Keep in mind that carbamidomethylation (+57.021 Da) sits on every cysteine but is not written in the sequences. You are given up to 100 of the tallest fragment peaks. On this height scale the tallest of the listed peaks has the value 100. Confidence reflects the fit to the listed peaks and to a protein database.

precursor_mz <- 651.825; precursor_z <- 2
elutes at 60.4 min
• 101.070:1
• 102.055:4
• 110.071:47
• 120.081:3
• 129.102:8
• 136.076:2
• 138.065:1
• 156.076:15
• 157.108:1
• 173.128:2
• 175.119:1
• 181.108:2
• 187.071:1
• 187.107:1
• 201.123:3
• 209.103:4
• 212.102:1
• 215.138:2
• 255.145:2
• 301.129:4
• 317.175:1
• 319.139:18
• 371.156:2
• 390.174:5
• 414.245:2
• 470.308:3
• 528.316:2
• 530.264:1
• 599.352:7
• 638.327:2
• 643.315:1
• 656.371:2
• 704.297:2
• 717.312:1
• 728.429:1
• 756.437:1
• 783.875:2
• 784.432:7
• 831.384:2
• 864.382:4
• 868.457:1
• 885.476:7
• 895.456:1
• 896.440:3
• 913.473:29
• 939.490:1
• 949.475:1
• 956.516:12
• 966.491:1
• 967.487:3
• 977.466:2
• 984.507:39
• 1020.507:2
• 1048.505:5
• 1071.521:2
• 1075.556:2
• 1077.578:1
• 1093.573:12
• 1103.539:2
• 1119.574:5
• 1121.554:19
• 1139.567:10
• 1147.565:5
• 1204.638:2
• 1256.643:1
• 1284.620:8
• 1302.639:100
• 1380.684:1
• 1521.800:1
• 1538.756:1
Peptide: RASDETGFIAVH
Confidence: probable
PTMs: none
Calculated monoisotopic mass: 1301.6364 Da
Cleavages seen: 5 of 11
Protein: Bifunctional epoxide hydrolase 2 (Ephx2, P34914)
Protein positions: 408-419
Organism: Mus musculus
Neutral mass: 1301.635 Da
Residues whose order the peaks leave open: R1-G7
Explained peaks: 156.076 -> y1 | 255.145 -> y2 | 717.312 -> b7 | 864.382 -> b8 | 977.466 -> b9 | 1048.505 -> b10 | 1147.565 -> b11 | 138.065 -> y1-H2O | 949.475 -> a9 | 1020.507 -> a10 | 1119.574 -> a11 | 643.315 -> precursor-NH3 2+ | 1302.639 -> precursor | 102.055 -> imm. E | 110.071 -> imm. H | 120.081 -> imm. F
Likely also present: RSLLEGQEAHY (2+, m/z 651.83): 319.139 -> y2 | 390.174 -> y3 | 470.308 -> b4 | 599.352 -> b5 | 656.371 -> b6 | 704.297 -> y6 | 784.432 -> b7 | 913.473 -> b8 | 984.507 -> b9

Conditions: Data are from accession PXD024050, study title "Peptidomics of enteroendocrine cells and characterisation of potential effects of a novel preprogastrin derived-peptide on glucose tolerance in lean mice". Sample source (organism): Mus musculus. Digestion: none; peptides measured without protease treatment. Measurements were performed with Q Exactive as the instrument.